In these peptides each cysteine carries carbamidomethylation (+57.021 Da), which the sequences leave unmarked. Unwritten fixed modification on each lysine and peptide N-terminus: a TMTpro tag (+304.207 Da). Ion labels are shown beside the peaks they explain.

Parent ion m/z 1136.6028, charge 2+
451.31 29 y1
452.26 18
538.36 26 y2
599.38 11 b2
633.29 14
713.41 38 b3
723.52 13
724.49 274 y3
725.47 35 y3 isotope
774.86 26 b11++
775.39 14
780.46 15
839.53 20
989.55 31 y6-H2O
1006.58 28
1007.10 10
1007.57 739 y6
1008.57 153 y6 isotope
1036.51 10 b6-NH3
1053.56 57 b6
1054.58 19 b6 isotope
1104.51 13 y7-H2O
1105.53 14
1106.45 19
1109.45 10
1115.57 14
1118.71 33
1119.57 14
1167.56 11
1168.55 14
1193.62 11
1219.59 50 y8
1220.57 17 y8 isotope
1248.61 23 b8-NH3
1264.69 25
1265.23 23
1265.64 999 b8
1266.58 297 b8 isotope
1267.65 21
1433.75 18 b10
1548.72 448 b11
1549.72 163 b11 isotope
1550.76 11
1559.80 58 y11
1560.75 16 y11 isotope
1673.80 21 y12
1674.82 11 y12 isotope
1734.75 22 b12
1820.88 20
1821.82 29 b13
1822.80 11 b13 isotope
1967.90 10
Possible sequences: {"FFNPSRPDPADWSK": "99%"}
Calculated mass: 2271.1933 Da
Error: -1.0 ppm
Bonds covered: 8 of 13
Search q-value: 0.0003
From protein: Secreted tripeptidyl aminopeptidase (KY5_2903c, A0A291Q868)
Protein positions: 140-153
Precursor neutral mass: 2271.191 Da
Residues the ladder does not order: F1-F2, P4-R6, P7-D8, P9-A10

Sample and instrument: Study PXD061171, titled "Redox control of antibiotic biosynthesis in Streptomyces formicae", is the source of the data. Species: Streptomyces formicae. The sample: material: whole-cell biomass; medium: SFM agar; time: 5 days growth. Digestion: trypsin. MS/MS on Orbitrap Eclipse, fragmentation by CID. Fragments were measured at unit resolution, so match them within 0.5 m/z.